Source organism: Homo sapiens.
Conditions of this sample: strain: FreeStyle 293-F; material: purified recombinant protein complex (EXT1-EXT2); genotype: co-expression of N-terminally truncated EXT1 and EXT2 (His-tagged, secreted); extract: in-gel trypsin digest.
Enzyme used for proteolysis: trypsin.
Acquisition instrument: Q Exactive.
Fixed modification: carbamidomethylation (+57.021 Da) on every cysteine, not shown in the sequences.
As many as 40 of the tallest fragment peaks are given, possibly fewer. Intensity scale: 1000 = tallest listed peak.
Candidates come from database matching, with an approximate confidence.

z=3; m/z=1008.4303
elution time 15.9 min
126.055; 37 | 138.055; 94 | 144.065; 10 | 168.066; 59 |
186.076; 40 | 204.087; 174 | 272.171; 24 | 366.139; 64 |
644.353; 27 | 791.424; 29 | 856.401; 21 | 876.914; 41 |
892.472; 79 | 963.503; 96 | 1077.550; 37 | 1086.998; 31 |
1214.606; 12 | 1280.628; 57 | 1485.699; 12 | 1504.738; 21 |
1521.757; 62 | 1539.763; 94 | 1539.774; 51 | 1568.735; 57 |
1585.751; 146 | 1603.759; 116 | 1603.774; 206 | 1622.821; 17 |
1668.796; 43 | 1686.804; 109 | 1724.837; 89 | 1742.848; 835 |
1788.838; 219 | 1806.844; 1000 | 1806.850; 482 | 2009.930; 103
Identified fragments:
138.06,HexNAc fragment
144.07,HexNAc fragment
168.07,HexNAc-2H2O
186.08,HexNAc-H2O
204.09,HexNAc
272.17,y2
366.14,HexHexNAc
644.35,y5
791.42,y6
892.47,y7
963.50,y8
1077.55,y9
1214.61,y10
1603.77,Y0
1806.85,Y1
2009.93,Y2
Best match: EM[+15.9949]LHN[+1419.5022]ATFCLVPR
Assignment confidence: 0.90
Modifications: oxidation on M2 and an N-glycan of composition HexNAc3Hex5 on N5 | Chemical formula: C123H199N23O60S2 | Error: +0.7 ppm | Backbone bonds with an ion: 7 of 12 | Protein: Exostosin-1 (EXT1, Q16394) | Residues: 326-338 | Species: Homo sapiens | Residues whose order the peaks leave open: E1-L3, C9-V11, P12-R13